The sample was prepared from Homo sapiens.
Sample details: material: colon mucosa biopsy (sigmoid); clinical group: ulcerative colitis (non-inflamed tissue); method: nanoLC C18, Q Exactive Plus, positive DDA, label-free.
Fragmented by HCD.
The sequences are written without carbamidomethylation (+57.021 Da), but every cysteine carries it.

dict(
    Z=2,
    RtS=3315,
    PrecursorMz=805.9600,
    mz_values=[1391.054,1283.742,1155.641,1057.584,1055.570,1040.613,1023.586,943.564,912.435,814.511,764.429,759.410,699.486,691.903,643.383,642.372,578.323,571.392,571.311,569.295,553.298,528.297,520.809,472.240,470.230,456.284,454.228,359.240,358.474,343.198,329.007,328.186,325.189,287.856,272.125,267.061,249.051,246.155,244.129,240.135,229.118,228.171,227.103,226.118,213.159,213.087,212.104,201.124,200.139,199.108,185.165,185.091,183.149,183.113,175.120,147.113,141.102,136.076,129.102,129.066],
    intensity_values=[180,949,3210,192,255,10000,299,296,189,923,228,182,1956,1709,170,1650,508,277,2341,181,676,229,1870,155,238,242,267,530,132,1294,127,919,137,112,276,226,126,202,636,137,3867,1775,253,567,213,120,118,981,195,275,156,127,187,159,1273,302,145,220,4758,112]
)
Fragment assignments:
- y1, 175.120
- y2, 246.155
- y3, 359.240
- y5, 571.392
- y6, 699.486
- y7, 814.511
- y8, 943.564
- y9, 1040.613
- y9^2+, 520.809
- y10, 1155.641
- y10^2+, 578.323
- y11, 1283.742
- y11^2+, 642.372
- y12^2+, 691.903
- b2, 229.118
- b3, 328.186
- b4, 456.284
- b5, 571.311
- b8, 912.435
- y9-17, 1023.586
- b5-18, 553.298
- a2, 201.124
- internal DP-28, 185.091
- internal VI-28, 185.165
- internal PE-28, 199.108
- internal DP, 213.087
- internal VI, 213.159
- internal PE, 227.103
- internal VK, 228.171
- internal KD, 244.129
- internal VKD, 343.198
- internal EVKD, 472.240
- internal PEDKV, 569.295
Proposed peptide: VEVKDPEDKVILAR, 99%
Formula: C71H123N19O23 | Calculated monoisotopic mass: 1609.9039 Da | Mass error: +0.9 ppm | Bonds covered: 11 of 13 | Source protein: Transmembrane emp24 domain-containing protein 9 (TMED9, Q9BVK6) | Organism: Homo sapiens | Order not fixed by the main ion series: V1-E2, V10-I11